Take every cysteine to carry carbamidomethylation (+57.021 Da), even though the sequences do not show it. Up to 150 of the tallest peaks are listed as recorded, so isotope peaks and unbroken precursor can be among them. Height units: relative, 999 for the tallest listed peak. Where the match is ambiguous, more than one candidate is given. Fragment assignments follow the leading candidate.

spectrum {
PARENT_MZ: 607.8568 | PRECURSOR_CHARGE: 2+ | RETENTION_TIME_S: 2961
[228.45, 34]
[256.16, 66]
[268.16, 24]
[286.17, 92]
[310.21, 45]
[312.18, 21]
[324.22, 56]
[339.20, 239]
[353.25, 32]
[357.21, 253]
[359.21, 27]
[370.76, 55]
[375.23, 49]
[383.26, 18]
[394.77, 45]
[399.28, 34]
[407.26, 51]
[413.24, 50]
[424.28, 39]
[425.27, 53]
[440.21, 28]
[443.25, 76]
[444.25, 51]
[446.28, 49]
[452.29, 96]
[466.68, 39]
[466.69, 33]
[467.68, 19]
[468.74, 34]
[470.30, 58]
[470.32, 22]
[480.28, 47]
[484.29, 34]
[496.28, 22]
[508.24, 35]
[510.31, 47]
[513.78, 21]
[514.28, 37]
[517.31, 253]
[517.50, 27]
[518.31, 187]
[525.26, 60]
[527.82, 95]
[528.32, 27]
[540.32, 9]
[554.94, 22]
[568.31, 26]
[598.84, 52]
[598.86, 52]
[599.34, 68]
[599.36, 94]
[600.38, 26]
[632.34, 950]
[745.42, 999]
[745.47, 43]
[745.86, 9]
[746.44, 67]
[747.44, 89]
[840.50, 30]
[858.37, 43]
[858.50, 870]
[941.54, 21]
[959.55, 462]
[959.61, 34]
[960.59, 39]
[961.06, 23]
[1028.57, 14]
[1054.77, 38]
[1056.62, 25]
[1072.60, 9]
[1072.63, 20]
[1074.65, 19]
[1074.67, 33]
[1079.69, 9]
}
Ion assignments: 375.23: y3; 446.28: y4; 517.31: y5; 632.34: y6; 745.42: y7; 858.50: y8; 959.55: y9; 480.28: y9 2+; 1072.63: y10; 256.16: b3; 357.21: b4; 470.30: b5; 840.50: y8-H2O; 941.54: y9-H2O; 527.82: y10-H2O 2+; 339.20: b4-H2O; 452.29: b5-H2O; 598.86: precursor-H2O 2+; 599.34: precursor-NH3 2+; 268.16: int ALT-H2O; 286.17: int ALT; 413.24: int LIDA; 528.32: y10-H2O 2+ iso1
ID: AALTLIDAALSR 0.99
Modified residues: none | Theoretical neutral mass: 1213.7030 Da | Mass error: -3.3 ppm | Share of listed intensity explained: 71% | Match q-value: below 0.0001

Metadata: The biological material was derived from Caulobacter vibrioides NA1000. Sample conditions: strain: NA1000; medium: PYE. Digestion: trypsin. Mass spectrometer: timsTOF Pro.